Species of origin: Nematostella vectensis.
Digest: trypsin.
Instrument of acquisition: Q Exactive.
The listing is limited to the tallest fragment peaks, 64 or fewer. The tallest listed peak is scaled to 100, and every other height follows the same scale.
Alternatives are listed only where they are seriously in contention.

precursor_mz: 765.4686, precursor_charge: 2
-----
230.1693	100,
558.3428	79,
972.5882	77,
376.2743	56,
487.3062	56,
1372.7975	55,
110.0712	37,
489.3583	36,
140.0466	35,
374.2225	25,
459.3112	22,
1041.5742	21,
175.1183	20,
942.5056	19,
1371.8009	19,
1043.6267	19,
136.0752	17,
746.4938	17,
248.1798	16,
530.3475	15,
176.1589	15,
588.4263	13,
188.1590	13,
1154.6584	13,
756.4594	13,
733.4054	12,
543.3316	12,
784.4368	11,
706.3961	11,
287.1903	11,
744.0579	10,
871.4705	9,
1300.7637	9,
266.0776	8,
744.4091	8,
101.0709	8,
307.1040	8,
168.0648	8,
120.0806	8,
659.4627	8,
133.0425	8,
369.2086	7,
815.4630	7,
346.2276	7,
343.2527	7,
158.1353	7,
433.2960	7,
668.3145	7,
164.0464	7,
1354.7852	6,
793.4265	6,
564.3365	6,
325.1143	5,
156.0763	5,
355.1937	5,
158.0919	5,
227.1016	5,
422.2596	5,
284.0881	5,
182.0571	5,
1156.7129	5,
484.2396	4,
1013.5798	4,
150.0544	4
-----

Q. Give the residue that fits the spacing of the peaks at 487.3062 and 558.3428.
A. Gap: 71.0366 | Match: alanine (A) | Residue mass: 71.0371

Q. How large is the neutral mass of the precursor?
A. Result 1528.923 Da; calc: (m/z − 1.00728) × 2.

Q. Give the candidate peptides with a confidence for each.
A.
1) [TMT6plex]-GSLAPESAVLK[TMT6plex] (99%)

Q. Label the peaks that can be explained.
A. [(227.1016, "int. PE"), (230.1693, "whole tag"), (287.1903, "b1"), (346.2276, "a2"), (374.2225, "b2"), (376.2743, "y1"), (459.3112, "a3"), (484.2396, "int. PESAV"), (487.3062, "b3"), (489.3583, "y2"), (530.3475, "a4"), (558.3428, "b4"), (588.4263, "y3"), (659.4627, "y4"), (746.4938, "y5"), (756.4594, "p-H2O^2"), (784.4368, "b6"), (871.4705, "b7"), (942.5056, "b8"), (972.5882, "y7"), (1013.5798, "a9"), (1041.5742, "b9"), (1043.6267, "y8"), (1154.6584, "b10"), (1156.7129, "y9")]

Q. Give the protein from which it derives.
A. dihydroxy-acid dehydratase (NEMVEDRAFT_v1g239399, A7RMM9), residues 385 to 395.